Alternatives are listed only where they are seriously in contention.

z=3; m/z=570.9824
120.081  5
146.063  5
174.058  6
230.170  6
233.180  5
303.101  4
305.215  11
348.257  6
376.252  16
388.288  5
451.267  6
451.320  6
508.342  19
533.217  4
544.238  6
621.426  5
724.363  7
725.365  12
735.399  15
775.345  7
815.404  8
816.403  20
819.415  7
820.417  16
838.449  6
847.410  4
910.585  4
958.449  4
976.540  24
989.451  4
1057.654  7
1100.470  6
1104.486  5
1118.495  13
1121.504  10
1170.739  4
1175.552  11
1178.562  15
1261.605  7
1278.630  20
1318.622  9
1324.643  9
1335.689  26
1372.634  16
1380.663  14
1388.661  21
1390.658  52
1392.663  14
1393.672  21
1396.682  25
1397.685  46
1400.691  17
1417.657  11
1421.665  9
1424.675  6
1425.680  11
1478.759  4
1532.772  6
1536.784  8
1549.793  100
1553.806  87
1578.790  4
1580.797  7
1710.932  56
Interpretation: unidentified

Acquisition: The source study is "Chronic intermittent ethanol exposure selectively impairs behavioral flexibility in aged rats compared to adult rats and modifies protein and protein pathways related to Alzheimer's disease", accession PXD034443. Species: Rattus norvegicus. Conditions of this sample: material: hippocampus; time: aged (70 weeks old at start); tmt mix: ethanol gavage and water gavage rats; fraction: 10. Peptides were produced with trypsin as the protease. Mass spectrometer: Q Exactive HF.